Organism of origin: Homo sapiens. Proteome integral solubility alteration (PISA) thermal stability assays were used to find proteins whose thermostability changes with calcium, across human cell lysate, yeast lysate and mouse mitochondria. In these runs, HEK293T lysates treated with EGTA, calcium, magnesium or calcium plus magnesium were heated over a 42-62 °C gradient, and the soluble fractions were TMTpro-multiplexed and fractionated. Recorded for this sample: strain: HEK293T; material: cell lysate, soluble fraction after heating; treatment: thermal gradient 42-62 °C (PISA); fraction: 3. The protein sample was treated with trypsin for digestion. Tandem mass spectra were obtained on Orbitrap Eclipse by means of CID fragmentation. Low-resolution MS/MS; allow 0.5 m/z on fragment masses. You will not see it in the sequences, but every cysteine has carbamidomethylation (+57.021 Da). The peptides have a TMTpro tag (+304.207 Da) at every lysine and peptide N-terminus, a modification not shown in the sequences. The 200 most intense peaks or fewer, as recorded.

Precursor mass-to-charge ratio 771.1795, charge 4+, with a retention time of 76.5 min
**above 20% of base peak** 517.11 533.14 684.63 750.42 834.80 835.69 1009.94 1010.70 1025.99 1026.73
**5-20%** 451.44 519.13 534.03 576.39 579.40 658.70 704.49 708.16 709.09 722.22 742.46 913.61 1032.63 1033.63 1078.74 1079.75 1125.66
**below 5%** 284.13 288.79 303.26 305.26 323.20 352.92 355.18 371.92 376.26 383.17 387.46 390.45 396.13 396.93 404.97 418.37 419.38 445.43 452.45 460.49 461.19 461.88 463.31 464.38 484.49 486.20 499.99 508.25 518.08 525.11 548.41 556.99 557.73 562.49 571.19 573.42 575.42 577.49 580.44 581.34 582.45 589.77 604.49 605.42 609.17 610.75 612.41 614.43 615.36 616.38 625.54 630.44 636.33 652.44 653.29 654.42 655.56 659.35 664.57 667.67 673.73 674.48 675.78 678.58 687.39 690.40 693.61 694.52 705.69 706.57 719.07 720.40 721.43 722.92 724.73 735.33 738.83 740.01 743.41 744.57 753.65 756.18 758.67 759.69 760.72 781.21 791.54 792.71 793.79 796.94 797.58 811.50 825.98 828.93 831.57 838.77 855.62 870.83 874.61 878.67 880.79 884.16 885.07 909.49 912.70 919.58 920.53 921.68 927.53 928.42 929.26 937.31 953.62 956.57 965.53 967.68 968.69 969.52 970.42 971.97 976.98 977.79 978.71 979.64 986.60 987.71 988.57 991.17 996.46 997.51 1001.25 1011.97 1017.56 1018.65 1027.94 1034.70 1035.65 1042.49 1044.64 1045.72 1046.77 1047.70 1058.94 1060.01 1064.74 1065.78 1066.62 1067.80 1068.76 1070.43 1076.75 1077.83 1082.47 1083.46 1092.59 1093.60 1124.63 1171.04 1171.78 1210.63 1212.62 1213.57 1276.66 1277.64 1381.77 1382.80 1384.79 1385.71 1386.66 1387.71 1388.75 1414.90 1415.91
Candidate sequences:
- ASLQSQLPEGVPQHQLPPQYQK: confident
Modifications: only the fixed ones
Formula: C126[13C]14H223N33[15N]4O40
Mass error: -0.5 ppm
Cleavages seen: 13 of 21
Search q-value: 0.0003
Protein match: TGF-beta-activated kinase 1 and MAP3K7-binding protein 1 (TAB1, Q15750)
Residues: 129-150
Observed mass: 3080.689 Da
Order taken from the database: A1-S2, S5-Q6, P8-E9, P12-L16, P18-Q19
Marked peaks: 533.14: y6^2+, 1009.94: b16^2+, 1025.99: y15^2+, 517.11: b7^2+, 834.80: y11^2+, 1032.63: b7, 451.44: y1, 1033.63: b7 13C, 708.16: b11^2+, 722.22: y9^2+ or y16^3+, 704.49: b4, 576.39: b3, 742.46: y3, 579.40: y2, 919.58: b6, 912.70: y13^2+, 743.41: y3 13C, 967.68: y5, 463.31: b2, 1064.74: y6, 884.16: y12^2+, 452.45: y1 13C, 577.49: b3 13C, 464.38: b2 13C